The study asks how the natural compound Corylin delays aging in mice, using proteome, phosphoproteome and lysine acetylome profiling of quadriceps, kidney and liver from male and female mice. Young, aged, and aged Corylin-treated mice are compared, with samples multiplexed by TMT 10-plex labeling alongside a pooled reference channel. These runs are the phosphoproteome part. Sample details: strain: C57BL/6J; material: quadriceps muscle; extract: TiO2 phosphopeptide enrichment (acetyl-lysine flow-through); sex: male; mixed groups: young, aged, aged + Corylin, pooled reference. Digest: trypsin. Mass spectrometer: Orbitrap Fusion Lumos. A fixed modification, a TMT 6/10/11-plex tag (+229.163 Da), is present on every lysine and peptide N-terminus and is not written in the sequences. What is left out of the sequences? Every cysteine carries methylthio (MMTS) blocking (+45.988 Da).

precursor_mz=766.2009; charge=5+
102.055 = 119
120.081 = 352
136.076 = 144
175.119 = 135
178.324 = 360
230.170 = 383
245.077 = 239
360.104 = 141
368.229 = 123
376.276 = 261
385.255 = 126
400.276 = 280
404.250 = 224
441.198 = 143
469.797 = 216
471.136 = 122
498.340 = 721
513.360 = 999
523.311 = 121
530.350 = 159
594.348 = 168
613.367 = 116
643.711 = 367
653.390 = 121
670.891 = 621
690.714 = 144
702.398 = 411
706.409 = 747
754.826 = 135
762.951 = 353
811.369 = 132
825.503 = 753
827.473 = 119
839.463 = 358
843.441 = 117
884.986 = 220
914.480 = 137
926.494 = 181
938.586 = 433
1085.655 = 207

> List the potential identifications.
GIIPTNLFLQDEDEDEDELAGKSPEDLPLR
P(correct): 99%

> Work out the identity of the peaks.
102.055 (immonium E) | 120.081 (immonium F) | 175.119 (y1) | 230.170 (cleaved tag) | 245.077 (internal-DE) | 360.104 (internal-DED) | 368.229 (y3-NH3) | 385.255 (y3) | 400.276 (b2) | 498.340 (y4) | 513.360 (b3) | 613.367 (y5) | 670.891 (y10++) | 706.409 (y11++) | 762.951 (y12++) | 825.503 (b6) | 827.473 (y13++) | 839.463 (y7) | 884.986 (y14++) | 926.494 (y8) | 938.586 (b7) | 1085.655 (b8)